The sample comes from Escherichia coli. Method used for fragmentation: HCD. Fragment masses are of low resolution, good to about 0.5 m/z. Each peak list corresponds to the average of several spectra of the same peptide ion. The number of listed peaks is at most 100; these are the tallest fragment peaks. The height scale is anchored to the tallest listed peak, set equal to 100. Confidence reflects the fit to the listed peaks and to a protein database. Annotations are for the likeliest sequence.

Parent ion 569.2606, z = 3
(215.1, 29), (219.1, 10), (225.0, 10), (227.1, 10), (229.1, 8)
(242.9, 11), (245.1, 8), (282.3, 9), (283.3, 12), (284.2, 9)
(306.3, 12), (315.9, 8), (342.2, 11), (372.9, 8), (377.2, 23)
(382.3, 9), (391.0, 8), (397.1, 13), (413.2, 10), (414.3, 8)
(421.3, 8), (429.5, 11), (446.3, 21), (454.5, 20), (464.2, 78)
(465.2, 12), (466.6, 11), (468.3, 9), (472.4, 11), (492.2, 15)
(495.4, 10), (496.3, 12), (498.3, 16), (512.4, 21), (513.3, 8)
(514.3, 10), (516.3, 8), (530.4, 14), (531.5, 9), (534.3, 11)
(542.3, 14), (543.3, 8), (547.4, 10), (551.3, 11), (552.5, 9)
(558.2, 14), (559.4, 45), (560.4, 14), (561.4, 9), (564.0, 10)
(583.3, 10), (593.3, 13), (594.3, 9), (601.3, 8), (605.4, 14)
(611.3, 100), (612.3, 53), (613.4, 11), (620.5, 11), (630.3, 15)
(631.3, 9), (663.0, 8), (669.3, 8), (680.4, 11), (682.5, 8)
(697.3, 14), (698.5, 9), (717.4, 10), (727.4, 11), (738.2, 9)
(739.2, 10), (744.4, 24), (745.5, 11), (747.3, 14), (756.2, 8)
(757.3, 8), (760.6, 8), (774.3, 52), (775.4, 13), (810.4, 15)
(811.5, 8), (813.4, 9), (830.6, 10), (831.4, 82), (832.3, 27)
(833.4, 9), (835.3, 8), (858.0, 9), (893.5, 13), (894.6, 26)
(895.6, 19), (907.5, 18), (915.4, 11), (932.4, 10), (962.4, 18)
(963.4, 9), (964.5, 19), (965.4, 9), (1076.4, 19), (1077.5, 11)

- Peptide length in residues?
  15 residues long.

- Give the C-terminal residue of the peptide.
  That is arginine (R).

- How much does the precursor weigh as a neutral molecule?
  That works out to 1704.760 Da: (m/z − 1.00728) × 3.

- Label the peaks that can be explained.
  219.1 b2
372.9 b7++
377.2 y3
446.3 b4
464.2 y4
465.2 y4 13C
542.3 b5-NH3
559.4 b5
560.4 b5 13C
593.3 y5-H2O
611.3 y5
612.3 y5 13C
630.3 b6
744.4 b7 or y13++
774.3 y6
775.4 y6 13C
831.4 y7
832.3 y7 13C
932.4 b9
962.4 y8
963.4 y8 13C
1076.4 y9
1077.5 y9 13C

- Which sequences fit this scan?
  AM(+15.99)LNIANMGYFSSDR
Probability: 0.99
Next best: none